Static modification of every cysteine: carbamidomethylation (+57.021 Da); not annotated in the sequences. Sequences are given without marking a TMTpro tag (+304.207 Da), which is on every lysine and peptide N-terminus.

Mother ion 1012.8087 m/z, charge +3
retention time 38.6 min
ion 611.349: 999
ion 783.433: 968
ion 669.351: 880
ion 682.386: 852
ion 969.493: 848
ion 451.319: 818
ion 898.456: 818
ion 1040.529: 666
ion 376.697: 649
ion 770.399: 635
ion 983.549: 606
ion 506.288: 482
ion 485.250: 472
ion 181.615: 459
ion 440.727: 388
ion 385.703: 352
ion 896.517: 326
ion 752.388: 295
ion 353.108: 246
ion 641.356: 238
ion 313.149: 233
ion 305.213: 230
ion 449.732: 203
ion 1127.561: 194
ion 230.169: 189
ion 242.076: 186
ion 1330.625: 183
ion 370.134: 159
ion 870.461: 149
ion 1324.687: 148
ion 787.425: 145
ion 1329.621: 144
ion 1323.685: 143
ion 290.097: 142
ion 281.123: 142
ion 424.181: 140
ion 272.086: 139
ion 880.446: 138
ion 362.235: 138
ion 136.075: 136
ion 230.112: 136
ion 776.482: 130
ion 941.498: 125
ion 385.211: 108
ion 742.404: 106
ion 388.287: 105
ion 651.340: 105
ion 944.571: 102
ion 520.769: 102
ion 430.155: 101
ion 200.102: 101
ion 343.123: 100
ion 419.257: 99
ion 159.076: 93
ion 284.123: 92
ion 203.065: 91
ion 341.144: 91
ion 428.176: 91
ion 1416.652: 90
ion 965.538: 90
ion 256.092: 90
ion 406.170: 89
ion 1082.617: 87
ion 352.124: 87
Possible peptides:
1. GGSYTQAASSDSAQGS[Phospho]DVSLTACK, probability 95%
Calculated mass: 3035.4040 Da
Precursor error: +0.1 ppm
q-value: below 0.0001
Organism: Homo sapiens
Precursor neutral mass: 3035.404 Da
Order not shown by the fragments: S10-D11, A13-D17
Peak assignments: immonium Y at 136.075; internal-AS at 159.076; internal-QA at 200.102; internal-SD at 203.065; internal-TQ at 230.112; internal-SSD-18 at 272.086; internal-SSD at 290.097; whole tag at 305.213; b1 at 362.235; b2 at 419.257; y1 at 451.319; b3 at 506.288; y2 at 611.349; a4 at 641.356; b4-18 at 651.340; b4 at 669.351; y3 at 682.386; a5 at 742.404; b5-18 at 752.388; b5 at 770.399; y4 at 783.433; a6 at 870.461; b6-18 at 880.446; y5 at 896.517; b6 at 898.456; a7 at 941.498; y6-18 at 965.538; b7 at 969.493; y6 at 983.549; b8 at 1040.529; y7 at 1082.617; b9 at 1127.561; y10-98 at 1323.685; y10-98 isotope at 1324.687; b11 at 1329.621; b11 isotope at 1330.625; b12 at 1416.652

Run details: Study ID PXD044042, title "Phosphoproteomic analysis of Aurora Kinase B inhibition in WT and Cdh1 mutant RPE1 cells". Origin (species): Homo sapiens. Urea lysis, reduction/alkylation, LysC/trypsin digestion, TMT16 labelling, pooling, Fe-NTA phosphopeptide enrichment, StageTip desalting; hrMS2 on Orbitrap Eclipse (flow-through fractionated by basic reverse phase for RTS-SPS-MS3). The digesting enzyme was trypsin. Recorded with HCD fragmentation (instrument: Orbitrap Eclipse).